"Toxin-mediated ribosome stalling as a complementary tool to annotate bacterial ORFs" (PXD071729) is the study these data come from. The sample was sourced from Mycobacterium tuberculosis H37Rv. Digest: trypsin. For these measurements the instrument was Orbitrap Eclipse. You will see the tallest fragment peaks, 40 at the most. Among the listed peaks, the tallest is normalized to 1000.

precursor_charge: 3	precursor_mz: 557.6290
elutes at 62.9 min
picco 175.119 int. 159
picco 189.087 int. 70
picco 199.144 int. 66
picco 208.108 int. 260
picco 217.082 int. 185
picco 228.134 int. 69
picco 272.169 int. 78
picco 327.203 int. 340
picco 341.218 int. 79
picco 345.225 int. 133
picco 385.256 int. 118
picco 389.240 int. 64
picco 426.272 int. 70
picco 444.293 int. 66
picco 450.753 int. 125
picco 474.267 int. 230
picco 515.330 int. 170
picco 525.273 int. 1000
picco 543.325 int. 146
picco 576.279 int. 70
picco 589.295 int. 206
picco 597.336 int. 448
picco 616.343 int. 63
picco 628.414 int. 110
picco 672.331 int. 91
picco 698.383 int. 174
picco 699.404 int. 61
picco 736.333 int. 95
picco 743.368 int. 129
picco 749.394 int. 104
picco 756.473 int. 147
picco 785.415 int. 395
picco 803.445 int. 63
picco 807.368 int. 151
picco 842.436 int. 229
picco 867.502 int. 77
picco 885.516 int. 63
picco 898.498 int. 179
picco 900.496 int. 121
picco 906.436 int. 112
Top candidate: TDTVTSGAAPAGVPGTLR
Conf.: 0.90
Modified residues: none
Mass error: +1.0 ppm
Bond coverage: 5 of 17
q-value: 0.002
Taxon: Mycobacterium tuberculosis
Neutral mass: 1669.865 Da
Fragment annotation: 785.415 (y17^2+), 217.082 (b2), 175.119 (y1), 543.325 (y5), 272.169 (y5^2+), 867.502 (y9), 189.087 (a2)
Looks chimeric with: ASAEQIAAVVR, 2+, precursor 557.81. Ions: 444.293 (y4), 515.330 (y5), 628.414 (y6), 756.473 (y7), 885.516 (y8)